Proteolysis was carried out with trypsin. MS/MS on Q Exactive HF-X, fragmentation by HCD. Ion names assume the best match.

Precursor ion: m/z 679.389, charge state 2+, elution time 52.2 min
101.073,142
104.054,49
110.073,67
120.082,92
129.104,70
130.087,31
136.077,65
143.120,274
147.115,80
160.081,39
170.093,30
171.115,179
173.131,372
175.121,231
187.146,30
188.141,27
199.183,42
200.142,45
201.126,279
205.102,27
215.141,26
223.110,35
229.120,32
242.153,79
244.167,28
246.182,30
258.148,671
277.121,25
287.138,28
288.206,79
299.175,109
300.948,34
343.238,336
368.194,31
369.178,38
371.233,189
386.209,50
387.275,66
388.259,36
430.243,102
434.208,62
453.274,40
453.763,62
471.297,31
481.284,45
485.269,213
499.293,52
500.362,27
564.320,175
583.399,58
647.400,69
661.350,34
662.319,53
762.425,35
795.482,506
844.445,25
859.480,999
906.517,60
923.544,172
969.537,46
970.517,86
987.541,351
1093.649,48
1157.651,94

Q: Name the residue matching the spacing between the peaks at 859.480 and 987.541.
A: Gap 128.061: glutamine (Q), residue mass 128.059.

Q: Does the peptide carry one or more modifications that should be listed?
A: Yes; oxidation on M8.

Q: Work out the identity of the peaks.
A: 175.121 is y1, 288.206 is y2, 387.275 is y3, 500.362 is y4, 647.400 is y5, 762.425 is y6, 859.480 is y7, 430.243 is y7(2+), 987.541 is y8, 1157.651 is y10, 201.126 is b2, 258.148 is b3, 371.233 is b4, 499.293 is b5, 583.399 is y5-64, 795.482 is y7-64, 923.544 is y8-64, 969.537 is y8-18, 970.517 is y8-17, 485.269 is y8-18(2+), 1093.649 is y10-64, 481.284 is b5-18, 173.131 is a2, 343.238 is a4, 471.297 is a5, 143.120 is int(LG-28), 171.115 is int(LG), 242.153 is int(IQ), 299.175 is int(GIQ), 101.073 is immonium Q, 104.054 is immonium M

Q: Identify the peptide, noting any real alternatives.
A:
  SLGIQPDM[Oxidation]IVLR (0.99)

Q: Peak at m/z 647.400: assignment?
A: m/z 647.400 represents y5, namely the last 5 residues (MIVLR), charge 1+.